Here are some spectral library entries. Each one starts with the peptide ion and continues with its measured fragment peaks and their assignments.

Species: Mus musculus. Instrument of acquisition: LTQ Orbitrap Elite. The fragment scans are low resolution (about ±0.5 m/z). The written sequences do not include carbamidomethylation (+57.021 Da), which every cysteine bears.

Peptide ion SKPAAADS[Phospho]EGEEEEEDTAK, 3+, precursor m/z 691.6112
216.16	12	b2
319.20	16	y3
420.23	9	b9-H3PO4²⁺
434.27	24	y4
455.30	11	b5
513.37	32	b11-H3PO4²⁺
526.37	10	b6
562.27	19	b11²⁺
563.27	42	y5
564.27	15	y5 M+1
568.80	21	y10²⁺
577.81	38	b12-H3PO4²⁺
578.52	18	?
624.54	19	?
626.89	40	b12²⁺
633.58	21	y11²⁺
647.68	23	?
679.92	24	?
682.93	15	?
707.49	24	?
716.60	10	y12²⁺
756.24	19	b14²⁺
771.39	13	b15-H3PO4²⁺
803.38	10	y7-H2O
810.11	28	y14²⁺
821.35	68	y7
822.35	32	y7 M+1
829.22	10	?
845.78	10	y15²⁺
871.87	39	y16-H2O²⁺
877.98	9	b16²⁺
880.74	63	y16²⁺
915.38	11	?
920.63	28	?
929.73	100	y17²⁺
932.37	14	y8-H2O
950.37	44	y8
951.41	21	y8 M+1
1025.43	12	b11-H3PO4
1123.40	15	b11
Certainty: confident, 98%

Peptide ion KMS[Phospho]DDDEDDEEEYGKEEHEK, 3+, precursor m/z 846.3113
510.41	14	y8²⁺
704.34	30	?
737.42	15	?
755.47	43	?
759.77	19	b12²⁺
761.87	34	?
765.48	64	?
771.27	32	?
773.34	36	?
774.65	32	?
775.75	21	?
779.45	66	?
781.47	18	y6-H2O
783.15	24	?
784.80	19	?
785.88	15	?
787.81	34	?
788.76	14	?
802.30	93	?
804.24	21	?
833.22	18	?
836.54	42	?
856.47	20	y7
884.02	36	?
940.87	22	y15²⁺
941.72	23	?
998.81	54	y16²⁺ or b16²⁺
1013.82	15	b17-H3PO4²⁺
1019.47	16	y8
1047.47	14	?
1056.38	56	y17²⁺
1073.95	15	?
1081.49	17	?
1082.56	100	b18-H3PO4²⁺
1091.22	63	?
1131.41	22	b9 or b18²⁺
1146.87	25	b19-H3PO4²⁺
1147.84	37	?
1155.90	54	?
1156.76	77	?
Certainty: confident, 99%

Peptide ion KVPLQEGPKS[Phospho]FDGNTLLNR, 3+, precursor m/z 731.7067
515.27	5	y4
559.86	7	y10-H3PO4²⁺
570.82	4	?
573.31	5	?
616.33	4	y5
618.35	5	?
619.56	8	?
623.56	10	?
650.33	7	?
655.03	10	b12-H3PO4²⁺
656.25	20	y17³⁺
666.44	6	?
668.23	6	?
671.20	9	?
672.68	4	?
673.62	7	?
687.43	16	?
689.20	9	y18³⁺
717.65	4	?
719.02	11	?
720.08	9	?
721.51	7	y12²⁺
722.44	13	?
750.20	8	?
768.59	4	?
787.47	13	y7
788.40	4	y7 M+1
829.39	5	y15-H3PO4²⁺
870.06	4	?
893.74	11	?
898.80	4	?
925.34	5	?
926.17	9	y16-H2O²⁺
934.75	92	y16²⁺ or y17-H3PO4²⁺
974.92	26	y17-NH3²⁺ or y17-H2O²⁺
977.49	5	b9
983.71	100	y17²⁺
984.60	8	?
1033.25	11	y18²⁺
1118.50	5	y10-H3PO4
Certainty: confident, 98%

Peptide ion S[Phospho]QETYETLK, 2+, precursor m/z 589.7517
292.11	4	?
310.10	9	?
327.09	26	b3-H3PO4
361.24	8	y3
419.19	9	?
419.89	7	?
428.20	7	b4-H3PO4
468.30	10	?
472.22	5	y4-H2O
476.40	7	?
509.18	6	b4-NH3
514.57	5	?
518.07	50	?
522.25	4	?
522.85	5	?
523.46	17	?
524.79	4	?
526.16	6	b4
530.64	6	?
531.41	11	?
532.07	100	?
532.99	5	?
546.60	5	?
575.15	4	?
578.01	8	?
579.88	10	?
580.84	51	prec-H2O²⁺
653.31	17	y5
665.32	11	?
669.28	4	?
692.83	7	?
720.22	4	b6-H3PO4
754.31	60	y6
755.33	13	y6 M+1
836.36	7	?
837.37	7	?
883.34	15	y7
884.40	5	y7 M+1
934.38	5	b8-H3PO4
935.33	6	?
Certainty: confident, 99%